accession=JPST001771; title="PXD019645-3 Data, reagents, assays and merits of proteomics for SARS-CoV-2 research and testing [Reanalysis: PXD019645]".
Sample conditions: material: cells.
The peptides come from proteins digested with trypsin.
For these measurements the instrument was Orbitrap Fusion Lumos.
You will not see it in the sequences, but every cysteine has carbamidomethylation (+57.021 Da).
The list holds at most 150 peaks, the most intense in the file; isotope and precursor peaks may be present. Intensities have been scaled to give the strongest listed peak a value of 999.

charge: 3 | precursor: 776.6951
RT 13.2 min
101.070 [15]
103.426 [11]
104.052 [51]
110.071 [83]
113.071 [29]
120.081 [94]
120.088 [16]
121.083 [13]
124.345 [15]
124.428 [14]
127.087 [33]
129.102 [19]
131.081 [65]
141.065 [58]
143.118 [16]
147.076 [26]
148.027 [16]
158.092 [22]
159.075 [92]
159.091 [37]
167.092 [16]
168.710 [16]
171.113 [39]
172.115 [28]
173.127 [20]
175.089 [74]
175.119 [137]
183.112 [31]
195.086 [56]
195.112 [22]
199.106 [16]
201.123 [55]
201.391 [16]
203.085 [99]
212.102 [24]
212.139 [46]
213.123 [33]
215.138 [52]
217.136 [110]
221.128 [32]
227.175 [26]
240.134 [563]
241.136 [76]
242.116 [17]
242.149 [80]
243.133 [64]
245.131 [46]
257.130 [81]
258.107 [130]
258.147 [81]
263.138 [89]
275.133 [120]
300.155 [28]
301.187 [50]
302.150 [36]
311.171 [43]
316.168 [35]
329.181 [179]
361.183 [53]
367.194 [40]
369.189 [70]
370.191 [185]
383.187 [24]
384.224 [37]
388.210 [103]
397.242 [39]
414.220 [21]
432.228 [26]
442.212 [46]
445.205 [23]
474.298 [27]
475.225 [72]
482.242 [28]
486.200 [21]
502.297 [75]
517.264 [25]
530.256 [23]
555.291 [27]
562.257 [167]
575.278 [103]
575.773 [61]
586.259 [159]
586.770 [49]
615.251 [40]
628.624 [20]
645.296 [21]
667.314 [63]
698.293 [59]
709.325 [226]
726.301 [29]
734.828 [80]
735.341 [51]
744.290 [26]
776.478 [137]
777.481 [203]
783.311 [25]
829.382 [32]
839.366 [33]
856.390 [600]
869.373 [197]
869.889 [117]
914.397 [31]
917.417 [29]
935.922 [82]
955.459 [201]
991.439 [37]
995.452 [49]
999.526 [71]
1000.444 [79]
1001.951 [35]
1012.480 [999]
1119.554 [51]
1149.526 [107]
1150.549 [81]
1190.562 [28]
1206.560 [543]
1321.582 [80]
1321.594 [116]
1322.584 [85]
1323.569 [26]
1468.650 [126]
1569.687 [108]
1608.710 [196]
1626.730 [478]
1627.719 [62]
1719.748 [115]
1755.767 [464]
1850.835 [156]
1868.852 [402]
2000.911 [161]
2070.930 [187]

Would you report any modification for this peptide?
No.

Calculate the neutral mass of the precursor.
2327.063 Da, calculated as (m/z − 1.00728) × 3.

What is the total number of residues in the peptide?
Number of residues: 22.

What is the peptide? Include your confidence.
GTVAMLEGTFDGHGVFFSNGER
Assignment confidence: very strong, 99%

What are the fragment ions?
y1 at 175.119; y3 at 361.183; y4 at 475.225; y5 at 562.257; y6 at 709.325; y7 at 856.390; y8 at 955.459; y9 at 1012.480; y10 at 1149.526; y10++ at 575.278; y11 at 1206.560; y12 at 1321.594; y13 at 1468.650; y13++ at 734.828; y14 at 1569.687; y15 at 1626.730; y16 at 1755.767; y17 at 1868.852; y18++ at 1000.444; y19 at 2070.930; b2 at 159.075; b3 at 258.147; b4 at 329.181; y1-NH3 at 158.092; y7-NH3 at 839.366; y9-NH3 at 995.452; y15-H2O at 1608.710; y16-H2O++ at 869.373; y17-H2O at 1850.835; y18-H2O++ at 991.439; b2-H2O at 141.065; b3-H2O at 240.134; b4-H2O at 311.171; b5-H2O at 442.212; b6-H2O at 555.291; a2 at 131.081; a4 at 301.187; internal VA-CO at 143.118; internal GH-CO at 167.092; internal VA at 171.113; internal TV-CO at 173.127; internal AM-CO at 175.089; internal TV-H2O at 183.112; internal GH at 195.086; internal TV at 201.123; internal AM at 203.085; internal LE-CO at 215.138; internal ML-CO at 217.136; internal LE at 243.133; internal ML at 245.131; internal LEG at 300.155; internal VAM at 302.150; internal AML at 316.168; immonium M at 104.052; immonium H at 110.071; immonium F at 120.081; immonium F iso1 at 121.083; b3-H2O iso1 at 241.136